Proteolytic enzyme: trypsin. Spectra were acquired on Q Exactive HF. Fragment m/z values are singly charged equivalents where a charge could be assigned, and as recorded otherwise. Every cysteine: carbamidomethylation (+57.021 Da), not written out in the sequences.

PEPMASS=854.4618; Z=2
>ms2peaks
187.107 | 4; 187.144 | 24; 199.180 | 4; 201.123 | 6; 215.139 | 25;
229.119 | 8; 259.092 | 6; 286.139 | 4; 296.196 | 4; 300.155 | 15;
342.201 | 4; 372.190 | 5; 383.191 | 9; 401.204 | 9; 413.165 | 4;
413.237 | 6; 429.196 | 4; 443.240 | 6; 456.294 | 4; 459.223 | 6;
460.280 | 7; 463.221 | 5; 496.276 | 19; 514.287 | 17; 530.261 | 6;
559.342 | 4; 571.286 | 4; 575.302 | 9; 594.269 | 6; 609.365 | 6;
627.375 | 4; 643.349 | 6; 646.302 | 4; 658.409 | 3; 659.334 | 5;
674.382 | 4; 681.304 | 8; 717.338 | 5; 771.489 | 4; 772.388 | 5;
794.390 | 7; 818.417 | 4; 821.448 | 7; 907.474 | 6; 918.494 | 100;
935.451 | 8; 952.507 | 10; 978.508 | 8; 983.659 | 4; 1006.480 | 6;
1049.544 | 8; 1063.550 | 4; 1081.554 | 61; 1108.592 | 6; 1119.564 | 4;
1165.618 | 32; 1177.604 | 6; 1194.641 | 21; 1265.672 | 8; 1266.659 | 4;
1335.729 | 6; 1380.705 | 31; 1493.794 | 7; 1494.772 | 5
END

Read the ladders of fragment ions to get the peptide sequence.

The neutral mass is 1706.909 Da for the 2+ precursor at m/z 854.4618.

The y-ion series, read from the C-terminus, with a start of 19.018 (water plus a proton):
y 460.280: +441.262 = a gap (residues unknown)
y 575.302: +115.022 = D
y 674.382: +99.080 = V
y 821.448: +147.066 = F
y 918.494: +97.046 = P
y 1081.554: +163.060 = Y
y 1194.641: +113.087 = L/I
y 1265.672: +71.031 = A
y 1380.705: +115.033 = D
y 1493.794: +113.089 = L/I
Spacing between the final y ion and MH+: 214.12 = tentatively L/I + T, order unknown

b ions, from the N-terminus, starting at a proton (1.007):
b2 215.139: +214.132 = tentatively L/I + T, order unknown
b 514.287: +299.148 = tentatively L/I + W, order unknown
b 627.375: +113.088 = L/I

Sequence with mass gaps: <gap 214.132>LDALYPFVD<gap 441.262>. Mass does not tell L from I, so L stands for either.

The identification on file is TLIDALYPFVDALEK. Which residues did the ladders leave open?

TL weighs 214.132, for the gap of 214.132.
ALEK weighs 441.259, for the gap of 441.262.
The peptide's calculated mass is 1706.913 Da.

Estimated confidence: 99%
Labelled peaks: a2 (187.14) | internal ID-CO (201.12) | b2 (215.14) | internal ID (229.12) | internal VDA (286.14) | internal IDA (300.16) | internal LID (342.20) | internal LIDA (413.24) | internal DALE (429.20) | internal PFVD (459.22) | y4 (460.28) | internal DALY (463.22) | b5-H2O (496.28) | b5 (514.29) | internal PFVDA (530.26) | y5 (575.30) | b6-H2O (609.37) | b6 (627.38) | internal PFVDAL (643.35) | y6 (674.38) | y7 (821.45) | y8 (918.49) | y9-H2O (1063.55) | y9 (1081.55) | y10-NH3 (1177.60) | y10 (1194.64) | y11 (1265.67) | y12 (1380.71) | y13 (1493.79)